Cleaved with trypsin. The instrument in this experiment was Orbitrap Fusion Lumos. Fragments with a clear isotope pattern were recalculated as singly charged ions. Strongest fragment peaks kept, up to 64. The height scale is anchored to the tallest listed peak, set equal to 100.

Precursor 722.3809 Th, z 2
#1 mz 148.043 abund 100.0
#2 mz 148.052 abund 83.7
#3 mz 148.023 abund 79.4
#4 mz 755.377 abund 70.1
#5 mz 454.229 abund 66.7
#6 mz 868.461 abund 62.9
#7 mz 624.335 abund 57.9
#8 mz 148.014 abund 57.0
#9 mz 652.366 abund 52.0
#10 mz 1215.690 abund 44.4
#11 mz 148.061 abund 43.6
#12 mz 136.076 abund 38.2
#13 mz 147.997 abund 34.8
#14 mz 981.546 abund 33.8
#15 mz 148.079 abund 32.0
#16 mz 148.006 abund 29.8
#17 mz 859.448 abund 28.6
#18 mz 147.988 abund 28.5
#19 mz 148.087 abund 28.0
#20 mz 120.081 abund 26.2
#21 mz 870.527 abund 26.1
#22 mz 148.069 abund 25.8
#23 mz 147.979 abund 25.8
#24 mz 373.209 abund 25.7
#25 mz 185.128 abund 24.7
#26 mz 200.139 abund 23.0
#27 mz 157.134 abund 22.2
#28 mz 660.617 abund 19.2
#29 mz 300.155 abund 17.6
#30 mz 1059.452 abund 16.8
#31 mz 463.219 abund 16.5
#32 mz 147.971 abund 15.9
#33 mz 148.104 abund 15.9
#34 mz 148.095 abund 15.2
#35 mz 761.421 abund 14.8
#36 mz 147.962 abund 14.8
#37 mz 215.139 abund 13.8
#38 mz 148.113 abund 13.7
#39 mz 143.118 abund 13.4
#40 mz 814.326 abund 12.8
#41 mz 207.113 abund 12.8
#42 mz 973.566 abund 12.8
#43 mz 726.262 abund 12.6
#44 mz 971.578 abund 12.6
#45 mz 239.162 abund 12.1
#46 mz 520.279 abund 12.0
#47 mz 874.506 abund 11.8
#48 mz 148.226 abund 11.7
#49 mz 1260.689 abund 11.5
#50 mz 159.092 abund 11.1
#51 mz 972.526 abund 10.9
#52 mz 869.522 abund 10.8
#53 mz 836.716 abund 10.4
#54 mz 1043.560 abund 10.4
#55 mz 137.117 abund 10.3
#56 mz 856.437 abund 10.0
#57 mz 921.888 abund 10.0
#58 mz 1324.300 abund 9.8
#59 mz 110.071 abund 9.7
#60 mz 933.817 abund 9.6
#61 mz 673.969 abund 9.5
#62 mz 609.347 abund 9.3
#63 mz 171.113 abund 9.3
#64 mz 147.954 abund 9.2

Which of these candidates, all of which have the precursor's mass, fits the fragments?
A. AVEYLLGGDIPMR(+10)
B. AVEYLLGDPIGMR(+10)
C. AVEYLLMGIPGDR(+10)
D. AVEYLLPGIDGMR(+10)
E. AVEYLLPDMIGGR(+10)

The answer is C.

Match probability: 0.99
Fragment ions: 136.076 = imm(Y), 143.118 = a2, 171.113 = b2, 185.128 = y1, 300.155 = b3, 454.229 = y4, 463.219 = b4, 624.335 = y6, 755.377 = y7, 859.448 = b8-H2O, 868.461 = y8, 972.526 = b9-H2O, 981.546 = y9